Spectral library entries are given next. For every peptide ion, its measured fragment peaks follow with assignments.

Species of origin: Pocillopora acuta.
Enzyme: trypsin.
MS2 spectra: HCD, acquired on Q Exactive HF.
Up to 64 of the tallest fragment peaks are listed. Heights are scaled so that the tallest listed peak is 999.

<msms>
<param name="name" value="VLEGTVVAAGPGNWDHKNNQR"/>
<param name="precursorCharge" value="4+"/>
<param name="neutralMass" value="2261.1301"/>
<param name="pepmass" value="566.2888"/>
<masses>159.076 175.119 185.165 201.124 209.104 213.159 223.108 227.103 233.165 235.143 244.165 251.103 251.149 354.705 369.225 398.711 407.239 455.883 456.215 510.728 531.265 535.302 549.274 559.296 570.377 581.326 599.350 599.785 630.335 634.374 634.798 635.282 639.244 655.325 659.354 665.291 674.822 683.326 703.327 705.325 705.833 706.345 708.410 711.834 718.362 732.351 733.882 738.843 741.357 745.370 747.353 750.347 752.325 774.365 782.356 782.871 796.412 815.378 832.402 889.392 911.443 957.393 1021.396 1097.516</masses>
<heights>214 341 457 427 267 195 249 167 182 245 157 348 239 196 228 243 166 246 252 220 291 390 160 210 222 236 225 172 180 346 271 245 182 221 199 158 216 837 245 181 270 187 436 999 191 172 158 206 221 183 745 189 323 189 214 839 495 227 280 161 235 197 252 176</heights>
<ann>"internal-GT" "y1+" "a2+" "internal-TV" "" "b2+" "" "" "" "" "" "" "" "" "" "y6++" "" "y11+++" "y11+++ M+1" "" "y4+" "" "y8++" "" "" "b6-H2O+" "b6+" "" "" "" "y10++" "" "" "" "y5+" "" "y11-NH3++" "y11++" "y12-NH3++" "" "" "" "" "y12++" "" "" "" "y13-NH3++" "" "" "y13++" "" "" "y14-NH3++" "" "y14++" "y6+" "" "y15++" "" "y7+" "" "" "y8+"</ann>
</msms>
Estimated confidence: 0.99

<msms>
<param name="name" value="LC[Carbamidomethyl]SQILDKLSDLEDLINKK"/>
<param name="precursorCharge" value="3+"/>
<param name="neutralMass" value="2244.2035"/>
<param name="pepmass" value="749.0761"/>
<masses>157.134 171.113 175.119 183.149 185.165 199.181 201.124 211.144 216.098 223.108 226.119 228.134 240.135 246.127 251.103 257.096 274.123 304.111 310.211 329.182 389.252 441.185 489.208 554.254 602.296 615.418 669.279 730.437 753.378 784.300 789.465 811.421 822.471 836.427 859.495 860.472 876.446 879.014 881.360 882.350 917.467 927.526 931.955 932.569 941.482 943.506 945.496 960.502 968.508 969.498 972.584 975.544 978.048 986.553 1000.518 1028.428 1029.470 1057.571 1066.562 1087.592 1174.630 1219.607 1271.618 1287.716</masses>
<heights>143 151 256 377 156 152 220 407 296 458 192 120 130 156 223 189 436 211 126 292 228 200 134 196 132 185 207 189 118 149 198 141 230 118 236 115 126 209 999 222 135 143 130 170 163 180 201 121 180 295 170 118 128 654 128 438 167 147 237 140 380 117 132 189</heights>
<ann>"" "" "" "" "" "" "" "" "" "" "" "" "" "a2+" "" "" "b2+" "" "" "internal-SQI" "y3+" "" "b4+" "" "b5+" "y5+" "" "y6+" "" "" "" "" "y14++" "" "y7+" "" "" "y15++" "" "" "" "" "" "" "b8-NH3+" "" "" "" "" "" "y8+" "" "y17-NH3++" "y17++" "" "" "" "y18-H2O++" "y18++" "y9+" "y10+" "" "" "y11+"</ann>
</msms>
Estimated confidence: 0.99

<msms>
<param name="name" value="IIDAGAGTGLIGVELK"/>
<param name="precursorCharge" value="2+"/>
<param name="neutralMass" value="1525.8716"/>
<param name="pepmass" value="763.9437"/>
<masses>110.072 120.081 129.066 129.102 130.086 133.043 136.076 147.113 169.097 171.149 173.129 175.119 187.071 197.128 198.087 199.145 199.180 201.123 207.112 215.139 216.098 223.154 227.175 228.134 229.117 242.150 244.092 251.150 258.144 260.197 272.171 275.171 276.065 276.135 300.158 315.130 317.162 329.183 342.203 357.174 371.232 389.243 404.123 422.240 428.215 430.208 473.188 535.325 545.331 621.336 658.416 730.385 828.522 841.390 892.480 929.573 986.590 1007.508 1057.628 1106.579 1114.649 1163.594 1185.687 1300.712</masses>
<heights>266 726 78 476 128 88 294 283 117 83 73 155 69 90 88 68 999 118 134 76 147 70 332 89 135 75 203 99 129 135 85 83 70 79 93 182 112 73 448 86 117 130 107 205 134 93 85 150 396 81 180 122 252 76 82 124 440 340 152 87 376 237 176 458</heights>
<ann>"" "" "internal-AG" "y1-H2O+" "y1-NH3+" "" "" "y1+" "" "" "" "" "internal-DA" "" "internal-GTG-H2O" "" "a2+" "internal-ID-CO" "" "" "internal-GTG" "" "b2+" "" "internal-ID" "" "internal-DAG" "" "" "y2+" "" "" "" "" "internal-IDA" "internal-DAGA" "" "internal-GTGL" "b3+" "" "y3-H2O+" "y3+" "" "" "" "" "" "" "y5+" "" "y6+" "" "y8+" "" "" "y9+" "y10+" "" "y11+" "" "y12+" "" "y13+" "y14+"</ann>
</msms>
Estimated confidence: 0.99

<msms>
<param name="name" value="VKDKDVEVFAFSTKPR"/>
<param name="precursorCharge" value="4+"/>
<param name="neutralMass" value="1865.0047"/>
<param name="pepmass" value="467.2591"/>
<masses>129.102 130.086 136.076 143.118 147.113 157.134 173.128 175.119 183.113 185.165 186.124 187.107 191.118 201.123 215.139 219.113 219.150 226.119 229.118 235.108 244.130 247.144 251.151 272.171 294.676 304.124 329.197 368.213 375.688 385.211 399.210 400.268 403.728 407.722 440.742 472.745 477.264 484.320 501.315 504.773 526.794 535.270 536.768 552.314 558.264 569.293 586.319 588.349 589.648 591.308 601.290 612.808 632.373 644.805 697.343 698.357 715.356 735.414 750.362 806.451 814.430 815.411 953.511 1032.530</masses>
<heights>999 80 304 73 152 87 109 228 54 100 48 49 102 135 54 78 65 56 106 67 60 56 53 181 54 169 65 150 175 48 52 68 156 45 47 55 255 66 186 62 86 49 54 72 69 109 80 367 50 54 74 293 48 232 48 53 75 320 60 241 117 48 102 45</heights>
<ann>"" "" "" "" "" "" "" "y1+" "" "" "" "" "" "" "" "" "" "" "" "" "" "" "" "y2+" "y5++" "" "" "y6++" "" "" "b7-NH3++" "y3+" "y7++" "b7++" "" "" "y8++" "" "y4+" "" "y9++" "" "" "" "" "b5-NH3+" "b5+" "y5+" "y15+++" "y10++" "" "" "" "" "" "y12++" "" "y6+" "" "y7+" "b7+" "" "y8+" ""</ann>
</msms>
Estimated confidence: 0.99

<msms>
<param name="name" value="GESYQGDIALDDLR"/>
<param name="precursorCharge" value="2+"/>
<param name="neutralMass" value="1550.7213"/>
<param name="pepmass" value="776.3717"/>
<masses>110.072 120.081 129.102 130.087 136.076 143.082 143.118 147.113 157.134 159.076 171.113 173.129 175.119 185.165 187.071 187.144 201.123 204.134 207.113 213.160 215.139 216.134 223.108 228.134 229.118 233.165 234.145 243.133 244.166 261.159 274.102 288.120 288.203 292.130 312.229 332.198 347.228 403.236 510.295 595.803 631.348 702.376 768.400 815.452 822.432 904.475 912.445 914.495 930.491 937.460 987.510 1003.551 1021.496 1043.538 1096.534 1098.550 1115.570 1165.548 1167.569 1190.594 1206.601 1291.685 1292.665 1319.679</masses>
<heights>494 439 843 208 999 110 116 381 105 155 119 138 257 216 184 93 233 123 99 289 215 124 158 96 165 196 543 140 108 236 141 128 300 96 98 140 121 96 91 108 110 318 99 260 91 260 90 169 89 90 566 136 101 536 151 131 179 111 117 154 364 139 94 198</heights>
<ann>"" "" "" "" "immonium Y" "" "" "" "" "a2+" "" "" "y1+" "" "b2+" "" "" "" "" "" "" "" "" "" "" "" "" "" "" "" "b3+" "" "y2+" "" "" "" "" "" "" "" "" "y6+" "" "" "" "" "" "" "y8+" "" "y9+" "" "" "" "" "y10-NH3+" "y10+" "" "" "" "" "" "" ""</ann>
</msms>
Estimated confidence: 0.99